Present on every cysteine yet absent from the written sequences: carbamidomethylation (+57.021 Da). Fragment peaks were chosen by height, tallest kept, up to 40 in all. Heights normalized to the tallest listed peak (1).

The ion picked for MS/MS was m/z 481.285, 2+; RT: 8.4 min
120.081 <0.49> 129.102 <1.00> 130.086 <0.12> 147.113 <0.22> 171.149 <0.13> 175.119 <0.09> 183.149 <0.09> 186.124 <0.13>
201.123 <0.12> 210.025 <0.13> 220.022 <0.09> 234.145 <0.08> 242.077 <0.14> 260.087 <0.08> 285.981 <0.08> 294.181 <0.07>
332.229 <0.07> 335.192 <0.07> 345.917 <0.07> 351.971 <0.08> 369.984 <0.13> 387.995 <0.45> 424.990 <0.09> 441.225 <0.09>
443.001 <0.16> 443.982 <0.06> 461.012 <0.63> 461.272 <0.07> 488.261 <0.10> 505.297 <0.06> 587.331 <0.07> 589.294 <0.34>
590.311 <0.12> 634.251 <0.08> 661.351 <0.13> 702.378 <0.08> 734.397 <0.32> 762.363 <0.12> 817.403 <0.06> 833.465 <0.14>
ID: KVFVGHFK [99%]
Modifications: none | Chemical formula: C48H72N12O9 | Calculated monoisotopic mass: 960.5545 Da | Share of listed intensity explained: 39% | Bond coverage: 6 of 7 | Organism: Homo sapiens | Measured neutral mass: 960.555 Da
Matched peaks:
y1	147.113
y2	294.181
y4	488.261
y5	587.331
y6	734.397
y7	833.465
y1-H2O	129.102
y1-NH3	130.086
internal-FVGH	441.225
immonium F	120.081

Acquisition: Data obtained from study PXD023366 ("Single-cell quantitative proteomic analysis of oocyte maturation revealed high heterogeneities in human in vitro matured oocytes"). Organism: Homo sapiens. Sample conditions: material: oocyte (single cell); time: metaphase II; treatment: in vitro maturation. Proteolysis was carried out with trypsin. Acquired on Q Exactive HF with HCD.